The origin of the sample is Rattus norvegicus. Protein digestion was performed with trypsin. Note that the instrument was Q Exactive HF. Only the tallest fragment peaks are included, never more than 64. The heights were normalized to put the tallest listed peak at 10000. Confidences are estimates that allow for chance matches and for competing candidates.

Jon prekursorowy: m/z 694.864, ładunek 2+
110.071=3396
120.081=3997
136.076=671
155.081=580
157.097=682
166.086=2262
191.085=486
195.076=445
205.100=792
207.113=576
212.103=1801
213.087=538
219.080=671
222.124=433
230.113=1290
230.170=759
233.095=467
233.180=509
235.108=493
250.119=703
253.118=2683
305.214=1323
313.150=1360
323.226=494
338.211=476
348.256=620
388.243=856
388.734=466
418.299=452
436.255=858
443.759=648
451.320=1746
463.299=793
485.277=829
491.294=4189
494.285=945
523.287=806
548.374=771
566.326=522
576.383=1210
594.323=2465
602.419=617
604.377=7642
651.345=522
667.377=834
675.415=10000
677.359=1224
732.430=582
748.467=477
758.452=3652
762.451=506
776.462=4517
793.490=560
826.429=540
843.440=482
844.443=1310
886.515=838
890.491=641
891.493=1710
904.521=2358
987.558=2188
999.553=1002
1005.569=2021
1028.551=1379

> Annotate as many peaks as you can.
166.09 = y1 +F, 253.12 = y2 +S, 491.29 = b1 +[+304.2071]-W, 604.38 = b2 +L, 675.42 = b3 +A, 776.46 = b4 +T, 904.52 = b5 +Q, 1005.57 = b6 +T, 235.11 = y2-H2O, 758.45 = b4-H2O, 886.52 = b5-H2O, 987.56 = b6-H2O, 463.30 = a1, 576.38 = a2, 748.47 = a4, 191.09 = MS-CO internal, 205.10 = TM-CO internal, 212.10 = TQ-H2O internal, 219.08 = MS internal, 230.11 = TQ internal, 233.10 = TM internal, 120.08 = F immonium, 305.21 = intact tag

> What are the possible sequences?
[+304.2071]-WLATQTMSF - near certain, 99%

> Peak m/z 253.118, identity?
Identity of m/z 253.118: y2 - the last 2 residues (SF), charge 1+.